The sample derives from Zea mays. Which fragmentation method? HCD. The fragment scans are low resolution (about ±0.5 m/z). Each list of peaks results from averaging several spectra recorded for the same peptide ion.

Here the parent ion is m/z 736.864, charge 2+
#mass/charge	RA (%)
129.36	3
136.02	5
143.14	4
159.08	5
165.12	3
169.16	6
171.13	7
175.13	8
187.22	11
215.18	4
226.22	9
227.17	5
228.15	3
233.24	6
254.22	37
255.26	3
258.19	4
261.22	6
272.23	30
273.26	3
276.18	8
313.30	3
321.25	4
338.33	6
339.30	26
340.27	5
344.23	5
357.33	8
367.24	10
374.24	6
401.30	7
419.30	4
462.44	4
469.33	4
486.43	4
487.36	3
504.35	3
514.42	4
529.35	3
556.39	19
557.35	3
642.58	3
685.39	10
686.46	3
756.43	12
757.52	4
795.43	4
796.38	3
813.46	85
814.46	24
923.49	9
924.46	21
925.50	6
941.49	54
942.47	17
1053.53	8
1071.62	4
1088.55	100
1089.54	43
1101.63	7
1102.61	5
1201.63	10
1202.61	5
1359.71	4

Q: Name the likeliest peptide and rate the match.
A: LGTIFQGAESMYR [99%]

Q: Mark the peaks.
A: [(136.02, "imm(Y)"), (143.14, "a2"), (171.13, "b2"), (175.13, "y1"), (254.22, "b3-H2O"), (272.23, "b3"), (321.25, "y2-NH3"), (338.33, "y2"), (357.33, "a4"), (367.24, "b4-H2O"), (469.33, "y3"), (504.35, "a5"), (514.42, "b5-H2O"), (556.39, "y4"), (557.35, "y4 isotope"), (685.39, "y5"), (686.46, "y5 isotope"), (756.43, "y6"), (757.52, "y6 isotope"), (795.43, "y7-H2O"), (813.46, "y7"), (814.46, "y7 isotope"), (923.49, "y8-H2O"), (924.46, "y8-NH3"), (925.50, "y8-NH3 isotope"), (941.49, "y8"), (942.47, "y8 isotope"), (1071.62, "y9-NH3"), (1088.55, "y9"), (1089.54, "y9 isotope"), (1201.63, "y10"), (1202.61, "y10 isotope"), (1359.71, "y12")]

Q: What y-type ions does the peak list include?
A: y1, y2, y3, y4, y5, y6, y7, y8, y9, y10 and y12.

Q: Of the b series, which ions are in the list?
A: b2 and b3.

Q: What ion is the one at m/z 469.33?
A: The identity of the m/z 469.33 peak is y3: the last 3 residues (MYR), charge 1+.